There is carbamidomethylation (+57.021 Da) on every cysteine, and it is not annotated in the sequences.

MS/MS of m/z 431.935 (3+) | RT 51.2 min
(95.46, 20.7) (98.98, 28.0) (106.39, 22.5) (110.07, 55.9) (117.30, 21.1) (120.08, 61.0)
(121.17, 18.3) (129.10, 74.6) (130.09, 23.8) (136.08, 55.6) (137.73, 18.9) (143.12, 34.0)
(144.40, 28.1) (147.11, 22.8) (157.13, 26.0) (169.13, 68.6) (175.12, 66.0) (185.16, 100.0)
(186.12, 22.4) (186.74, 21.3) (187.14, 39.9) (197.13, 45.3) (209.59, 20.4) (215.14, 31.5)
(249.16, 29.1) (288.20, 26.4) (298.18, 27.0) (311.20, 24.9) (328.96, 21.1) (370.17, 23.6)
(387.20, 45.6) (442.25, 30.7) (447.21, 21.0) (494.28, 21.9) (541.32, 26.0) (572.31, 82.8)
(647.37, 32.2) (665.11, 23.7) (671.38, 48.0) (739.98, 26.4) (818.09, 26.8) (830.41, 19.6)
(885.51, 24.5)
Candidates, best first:
1. IVPVTLVGKPDR (confidence 99%)
Modified residues: none
Molecular formula: C59H104N16O16
Monoisotopic mass: 1292.7816 Da
Backbone bonds with an ion: 6 of 11
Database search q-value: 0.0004
Source protein: SPRY domain containing 4 (SPRYD4, A0A671W126)
Protein positions: 155-166
Order not fixed by the main ion series: I1-V2, P3-V4, T5-L6, G8-K9, P10-D11
Fragment matches:
- 175.12: y1
- 185.16: a2
- 298.18: PVT internal
- 370.17: y3-17
- 387.20: y3
- 541.32: y10(2+)
- 572.31: y5
- 671.38: y6
- 885.51: y8

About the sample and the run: The origin of the sample is Sparus aurata. Label-free shotgun proteomics of gilthead seabream liver to characterise the hepatic stress response. Three separate trials (overcrowding, repeated net handling with air exposure, and hypoxia) each compared a control group with a challenged group in triplicate tanks, with two fish sampled per tank. Conditions of this sample: material: liver; trial: overcrowding; time: 54 days. The sample was digested using trypsin. The instrument in this experiment was Q Exactive.